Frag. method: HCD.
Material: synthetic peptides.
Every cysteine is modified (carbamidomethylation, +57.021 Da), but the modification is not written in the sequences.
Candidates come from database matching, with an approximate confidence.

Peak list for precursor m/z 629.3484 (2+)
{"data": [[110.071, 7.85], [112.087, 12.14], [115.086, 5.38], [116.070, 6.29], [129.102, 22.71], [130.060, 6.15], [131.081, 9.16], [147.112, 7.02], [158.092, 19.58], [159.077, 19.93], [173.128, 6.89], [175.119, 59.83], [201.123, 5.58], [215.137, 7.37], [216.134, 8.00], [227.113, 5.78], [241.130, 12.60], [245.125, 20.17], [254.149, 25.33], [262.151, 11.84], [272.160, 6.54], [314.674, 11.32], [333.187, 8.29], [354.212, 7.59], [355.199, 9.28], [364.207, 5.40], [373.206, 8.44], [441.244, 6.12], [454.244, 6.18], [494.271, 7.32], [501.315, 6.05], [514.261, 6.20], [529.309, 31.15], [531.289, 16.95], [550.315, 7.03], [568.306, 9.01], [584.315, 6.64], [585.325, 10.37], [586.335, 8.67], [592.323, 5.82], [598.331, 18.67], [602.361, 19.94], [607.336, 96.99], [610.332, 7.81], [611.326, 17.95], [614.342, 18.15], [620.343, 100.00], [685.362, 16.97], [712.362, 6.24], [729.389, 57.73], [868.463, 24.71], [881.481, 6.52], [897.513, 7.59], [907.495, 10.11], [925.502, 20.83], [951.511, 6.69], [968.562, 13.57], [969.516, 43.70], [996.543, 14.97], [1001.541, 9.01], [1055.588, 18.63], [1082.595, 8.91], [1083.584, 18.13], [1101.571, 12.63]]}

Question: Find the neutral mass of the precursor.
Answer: Multiplying (m/z − 1.00728) by 2 gives a neutral mass of 1256.682 Da.

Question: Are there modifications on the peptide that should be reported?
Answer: No, none.

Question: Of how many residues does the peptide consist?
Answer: Its length is 12 residues.

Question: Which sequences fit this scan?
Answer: ASLTRTPPTASR (0.99)

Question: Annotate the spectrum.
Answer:
- 175.119: y1
- 262.151: y2
- 333.187: y3
- 531.289: y5
- 314.674: y6++
- 729.389: y7
- 550.315: y10++
- 159.077: b2
- 272.160: b3
- 373.206: b4
- 529.309: b5
- 364.207: b7++
- 925.502: b9
- 996.543: b10
- 1083.584: b11
- 158.092: y1-NH3
- 245.125: y2-NH3
- 514.261: y5-NH3
- 610.332: y6-H2O
- 712.362: y7-NH3
- 868.463: y8-NH3
- 969.516: y9-NH3
- 1082.595: y10-NH3
- 254.149: b3-H2O
- 355.199: b4-H2O
- 907.495: b9-H2O
- 131.081: a2
- 501.315: a5
- 897.513: a9
- 1055.588: a11
- 620.343: p-H2O++
- 173.128: SL-CO internal
- 201.123: SL internal
- 215.137: LT internal
- 112.087: imm R-NH3

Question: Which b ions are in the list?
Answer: b2, b3, b4, b5, b7, b9, b10 and b11.

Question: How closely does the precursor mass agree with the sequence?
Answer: The calculated m/z equals 629.3491; accordingly, the error equals -1.2 ppm.